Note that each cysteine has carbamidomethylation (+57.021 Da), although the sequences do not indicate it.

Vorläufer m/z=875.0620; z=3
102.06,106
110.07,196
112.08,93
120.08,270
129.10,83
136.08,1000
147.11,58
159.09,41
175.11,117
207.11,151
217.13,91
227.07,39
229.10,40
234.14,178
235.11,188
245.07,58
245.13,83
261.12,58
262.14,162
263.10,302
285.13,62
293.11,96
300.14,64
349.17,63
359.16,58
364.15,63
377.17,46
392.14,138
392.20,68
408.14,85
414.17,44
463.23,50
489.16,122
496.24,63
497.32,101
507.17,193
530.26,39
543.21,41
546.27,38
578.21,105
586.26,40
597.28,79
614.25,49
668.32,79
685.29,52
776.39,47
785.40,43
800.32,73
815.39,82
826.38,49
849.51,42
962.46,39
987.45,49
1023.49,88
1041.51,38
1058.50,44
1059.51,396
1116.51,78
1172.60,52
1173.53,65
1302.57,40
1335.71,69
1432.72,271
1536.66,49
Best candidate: [Formyl]-AYEDAAEEFHPYIPFFATFDSK
Conf.: 0.85
Other contenders: n/a
Modifications: formylation on the N-terminus | Formula: C125H163N25O38 | Precursor neutral mass: 2622.164 Da
Peak identities: 102.06 (imm E) | 110.07 (imm H) | 120.08 (imm F) | 129.10 (y1-H2O) | 136.08 (imm Y) | 147.11 (y1) | 217.13 (int(PF-CO)) | 234.14 (y2) | 235.11 (a2) | 245.13 (int(PF)) | 261.12 (int(PY)) | 263.10 (b2) | 285.13 (int(FH)) | 293.11 (int(YE)) | 349.17 (y3) | 364.15 (a3) | 392.14 (b3) | 392.20 (int(PFF)) | 408.14 (int(YED)) | 414.17 (int(EFH)) | 463.23 (int(PFFA)) | 489.16 (b4-H2O) | 496.24 (y4) | 507.17 (b4) | 530.26 (y9++) | 578.21 (b5) | 597.28 (y5) | 668.32 (y6) | 776.39 (y13-H2O++) | 815.39 (y7) | 962.46 (y8) | 1023.49 (y17++) | 1041.51 (y9-H2O) | 1059.51 (y9) | 1116.51 (y19++) | 1172.60 (y10) | 1432.72 (y12)

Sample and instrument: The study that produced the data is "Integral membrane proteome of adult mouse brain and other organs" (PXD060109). The specimen is from Mus musculus. Recorded for this sample: genotype: wild type; material: skeletal muscle; extract: integral membrane fraction (carbonate-extracted); time: adult. Proteolytic enzyme: trypsin.